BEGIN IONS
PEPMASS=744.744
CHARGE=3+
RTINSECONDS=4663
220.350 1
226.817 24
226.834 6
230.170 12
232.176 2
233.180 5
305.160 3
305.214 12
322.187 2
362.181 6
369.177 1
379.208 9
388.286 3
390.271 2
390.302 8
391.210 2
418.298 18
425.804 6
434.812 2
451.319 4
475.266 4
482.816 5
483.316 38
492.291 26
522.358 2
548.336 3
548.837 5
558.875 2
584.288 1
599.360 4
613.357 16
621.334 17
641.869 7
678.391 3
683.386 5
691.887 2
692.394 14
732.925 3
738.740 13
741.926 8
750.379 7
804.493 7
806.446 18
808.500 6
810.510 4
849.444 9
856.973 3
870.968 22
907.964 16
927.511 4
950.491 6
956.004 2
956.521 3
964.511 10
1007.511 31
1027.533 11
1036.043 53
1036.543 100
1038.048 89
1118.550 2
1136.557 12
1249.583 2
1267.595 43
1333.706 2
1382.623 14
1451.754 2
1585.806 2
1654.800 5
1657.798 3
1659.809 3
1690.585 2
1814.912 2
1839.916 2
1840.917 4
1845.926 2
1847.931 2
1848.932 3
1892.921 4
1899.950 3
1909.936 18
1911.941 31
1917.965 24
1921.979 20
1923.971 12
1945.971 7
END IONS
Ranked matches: {"[TMTpro]-IK[TMTpro]DMEGTVEEIGFR": "99%"}
Elemental formula: C86[13C]14H164N20[15N]4O30S; Cleavages seen: 12 of 13; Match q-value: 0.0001; Protein: Mechanosensitive ion channel protein MscS (Bd2695, Q6MJS4); Position in protein: 230-243; Observed mass: 2231.210 Da
Fragment annotation: 305.160: y2-NH3+, 305.214: cleaved tag, 322.187: y2+, 362.181: y3-NH3+, 379.208: y3+, 390.302: a1+, 418.298: b1+, 425.804: b2++, 475.266: y4-NH3+, 483.316: b3++, 492.291: y4+, 548.336: internal-K[TMTpro]D, 548.837: b4++, 613.357: b5++, 621.334: y5+, 641.869: b6++, 683.386: b7-H2O++, 692.394: b7++, 732.925: b8-H2O++, 738.740: parent-H2O+++, 741.926: b8++, 750.379: y6+, 806.446: b9++, 849.444: y7+, 870.968: b10++, 907.964: y13++, 927.511: b11++, 950.491: y8+, 1007.511: y9+, 1118.550: y10-H2O+, 1136.557: y10+, 1249.583: y11-H2O+, 1267.595: y11+, 1382.623: y12+, 1814.912: y13+

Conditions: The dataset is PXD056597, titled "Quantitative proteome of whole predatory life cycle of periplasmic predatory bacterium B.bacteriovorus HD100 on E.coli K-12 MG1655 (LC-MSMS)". The sample material stems from Bdellovibrio bacteriovorus HD100. Experimental condition: strain: HD100 and K-12 MG1655; material: cell pellet; genotype: wild type; medium: Ca/HEPES buffer. The sample was digested using trypsin. The data come from Orbitrap Fusion Lumos.